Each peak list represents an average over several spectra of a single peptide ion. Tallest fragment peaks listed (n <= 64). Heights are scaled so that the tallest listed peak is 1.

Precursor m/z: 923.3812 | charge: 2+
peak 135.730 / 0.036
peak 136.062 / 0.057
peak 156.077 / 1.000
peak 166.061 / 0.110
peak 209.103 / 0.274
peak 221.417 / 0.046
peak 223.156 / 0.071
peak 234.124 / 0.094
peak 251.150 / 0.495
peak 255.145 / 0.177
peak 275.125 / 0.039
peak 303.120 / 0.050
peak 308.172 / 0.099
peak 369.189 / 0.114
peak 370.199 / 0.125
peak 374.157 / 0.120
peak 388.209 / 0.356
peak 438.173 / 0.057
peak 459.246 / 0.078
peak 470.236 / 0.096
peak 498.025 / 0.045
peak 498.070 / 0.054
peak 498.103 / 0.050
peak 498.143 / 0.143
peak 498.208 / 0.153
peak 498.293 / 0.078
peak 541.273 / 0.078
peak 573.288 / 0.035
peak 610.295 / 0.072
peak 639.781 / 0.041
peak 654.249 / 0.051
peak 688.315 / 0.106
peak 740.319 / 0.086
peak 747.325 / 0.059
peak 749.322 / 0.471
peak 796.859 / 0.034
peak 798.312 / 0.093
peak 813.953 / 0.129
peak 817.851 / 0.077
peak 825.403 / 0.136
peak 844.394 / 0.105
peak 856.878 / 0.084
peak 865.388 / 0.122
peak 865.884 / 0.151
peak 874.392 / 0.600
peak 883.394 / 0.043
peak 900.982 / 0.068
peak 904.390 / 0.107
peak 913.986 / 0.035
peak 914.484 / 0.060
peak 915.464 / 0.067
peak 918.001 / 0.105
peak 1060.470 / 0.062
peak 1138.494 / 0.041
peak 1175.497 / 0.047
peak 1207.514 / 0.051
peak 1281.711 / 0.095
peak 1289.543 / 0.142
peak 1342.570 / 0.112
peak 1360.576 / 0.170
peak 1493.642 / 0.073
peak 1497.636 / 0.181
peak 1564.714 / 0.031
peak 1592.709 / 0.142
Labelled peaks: [(156.077, "y1"), (255.145, "y2"), (369.189, "y3"), (470.236, "y4"), (541.273, "y5"), (798.312, "y14 2+"), (251.150, "b2"), (388.209, "b3"), (459.246, "b4"), (573.288, "b5"), (688.315, "b6"), (904.390, "b8"), (1138.494, "b10"), (610.295, "y6-H3PO4"), (844.394, "y8-H3PO4"), (1060.470, "y10-H3PO4"), (1175.497, "y11-H3PO4"), (1289.543, "y12-H3PO4"), (1360.576, "y13-H3PO4"), (1497.636, "y14-H3PO4"), (749.322, "y14-H3PO4 2+"), (817.851, "y15-H3PO4 2+"), (370.199, "b3-H2O"), (1207.514, "b11-H3PO4"), (639.781, "b12-H3PO4 2+"), (1493.642, "b14-H3PO4"), (747.325, "b14-H3PO4 2+"), (1592.709, "b15-H3PO4"), (796.859, "b15-H3PO4 2+"), (223.156, "a2"), (874.392, "precursor-H3PO4 2+"), (209.103, "internal-HA"), (275.125, "internal-HH"), (438.173, "internal-HAND")]
Candidate peptides:
* LHHANDTDSFS(ph)ATNVH 90%
* LHHANDTDS(ph)FSATNVH 5%
The fragments leave the site open.
Mods: phosphorylation on S11 | Molecular formula: C74H109N24O30P | Theoretical neutral mass: 1844.7479 Da | Share of listed intensity explained: 69% | Backbone bonds with an ion: 12 of 15

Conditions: The sample was obtained from Escherichia coli. Fragmentation was carried out by HCD.